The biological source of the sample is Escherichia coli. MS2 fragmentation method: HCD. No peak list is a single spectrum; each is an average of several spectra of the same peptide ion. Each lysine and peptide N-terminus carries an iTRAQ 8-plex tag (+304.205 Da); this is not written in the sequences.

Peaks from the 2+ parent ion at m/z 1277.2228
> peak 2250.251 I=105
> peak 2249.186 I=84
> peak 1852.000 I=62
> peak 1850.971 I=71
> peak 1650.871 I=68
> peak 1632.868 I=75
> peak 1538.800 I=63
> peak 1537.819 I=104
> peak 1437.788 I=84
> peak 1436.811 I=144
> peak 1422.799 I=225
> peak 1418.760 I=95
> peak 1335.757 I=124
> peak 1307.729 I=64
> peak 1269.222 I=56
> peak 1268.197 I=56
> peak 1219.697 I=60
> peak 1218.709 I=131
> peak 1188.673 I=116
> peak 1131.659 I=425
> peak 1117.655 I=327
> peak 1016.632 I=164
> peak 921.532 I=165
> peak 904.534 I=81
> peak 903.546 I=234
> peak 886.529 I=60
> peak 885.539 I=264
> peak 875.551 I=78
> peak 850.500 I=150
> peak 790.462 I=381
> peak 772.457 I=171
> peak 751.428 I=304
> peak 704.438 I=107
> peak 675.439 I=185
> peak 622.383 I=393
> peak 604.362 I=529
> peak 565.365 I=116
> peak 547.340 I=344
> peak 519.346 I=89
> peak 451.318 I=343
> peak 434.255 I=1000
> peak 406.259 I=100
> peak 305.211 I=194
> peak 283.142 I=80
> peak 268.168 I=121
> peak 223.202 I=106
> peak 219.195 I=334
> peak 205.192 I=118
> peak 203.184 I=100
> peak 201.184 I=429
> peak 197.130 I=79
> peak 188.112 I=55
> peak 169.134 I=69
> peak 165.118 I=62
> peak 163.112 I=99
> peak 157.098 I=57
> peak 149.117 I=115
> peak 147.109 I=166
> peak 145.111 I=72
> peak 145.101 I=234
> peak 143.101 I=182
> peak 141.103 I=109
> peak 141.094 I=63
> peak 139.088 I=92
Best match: ELGVSIIDGFTPVAVEGNK [99%]
Modifications: only the fixed ones | Monoisotopic mass: 2552.4311 Da | Intensity explained: 66% | Backbone bonds with an ion: 16 of 18 | Protein: NAD-dependent dihydropyrimidine dehydrogenase subunit PreT (preT, P76440) | Position in protein: 303-321 | Taxon: Escherichia coli
Marked peaks: 451.318 y1 | 565.365 y2 | 622.383 y3 | 751.428 y4 | 850.500 y5 | 921.532 y6 | 1117.655 y8 | 1218.709 y9 | 1422.799 y11 | 1537.819 y12 | 434.255 b1 | 547.340 b2 | 604.362 b3 | 790.462 b5 | 903.546 b6 | 1016.632 b7 | 1131.659 b8 | 1188.673 b9 | 1335.757 b10 | 1436.811 b11 | 772.457 b5-H2O | 885.539 b6-H2O | 406.259 a1 | 519.346 a2 | 875.551 a6 | 157.098 int(GV) | 169.134 int(PV-CO) | 197.130 int(PV) | 268.168 int(PVA) | 305.211 cleaved tag | 886.529 b6-H2O isotope | 1219.697 y9 isotope | 1538.800 y12 isotope